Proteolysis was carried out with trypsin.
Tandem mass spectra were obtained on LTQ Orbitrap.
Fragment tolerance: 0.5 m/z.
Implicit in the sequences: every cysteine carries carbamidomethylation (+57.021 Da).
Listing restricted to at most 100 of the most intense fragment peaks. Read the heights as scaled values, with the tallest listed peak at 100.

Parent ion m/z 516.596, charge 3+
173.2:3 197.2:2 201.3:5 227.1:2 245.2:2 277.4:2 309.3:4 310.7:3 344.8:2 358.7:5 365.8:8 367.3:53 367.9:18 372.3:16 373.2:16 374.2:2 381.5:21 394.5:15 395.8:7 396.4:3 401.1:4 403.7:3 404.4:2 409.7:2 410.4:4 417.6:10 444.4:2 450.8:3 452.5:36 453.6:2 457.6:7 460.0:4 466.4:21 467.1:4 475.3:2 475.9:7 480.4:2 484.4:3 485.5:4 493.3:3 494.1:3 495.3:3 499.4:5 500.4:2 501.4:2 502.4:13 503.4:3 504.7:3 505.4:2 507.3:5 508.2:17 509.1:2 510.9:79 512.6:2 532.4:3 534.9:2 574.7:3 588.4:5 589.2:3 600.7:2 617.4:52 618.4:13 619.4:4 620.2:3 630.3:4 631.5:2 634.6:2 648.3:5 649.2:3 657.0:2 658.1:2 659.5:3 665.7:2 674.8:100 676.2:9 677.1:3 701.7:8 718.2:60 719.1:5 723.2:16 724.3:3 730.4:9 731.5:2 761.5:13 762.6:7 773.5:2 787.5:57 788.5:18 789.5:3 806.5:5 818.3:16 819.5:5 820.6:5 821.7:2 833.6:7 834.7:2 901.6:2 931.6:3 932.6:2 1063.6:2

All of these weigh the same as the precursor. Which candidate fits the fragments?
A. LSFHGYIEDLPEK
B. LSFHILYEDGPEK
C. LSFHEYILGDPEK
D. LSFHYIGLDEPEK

Option D, LSFHYIGLDEPEK.

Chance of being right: 99%
Peak labels: {"y3": 373.2, "y4": 502.4, "y5": 617.4, "y6": 730.4, "y6++": 365.8, "y7": 787.5, "y7++": 394.5, "y8++": 450.8, "y9": 1063.6, "y9++": 532.4, "y11++": 674.8, "y12++": 718.2, "b2": 201.3, "b5": 648.3, "b6": 761.5, "b6++": 381.5, "b8": 931.6, "b8++": 466.4, "b10++": 588.4, "b6-H2O++": 372.3, "a2": 173.2, "p-H2O+++": 510.9, "y3 M+1": 374.2, "y4 M+1": 503.4, "y5 M+1": 618.4, "b5 M+1": 649.2, "y6 M+1": 731.5, "b6 M+1": 762.6, "y7 M+1": 788.5, "b8 M+1": 932.6}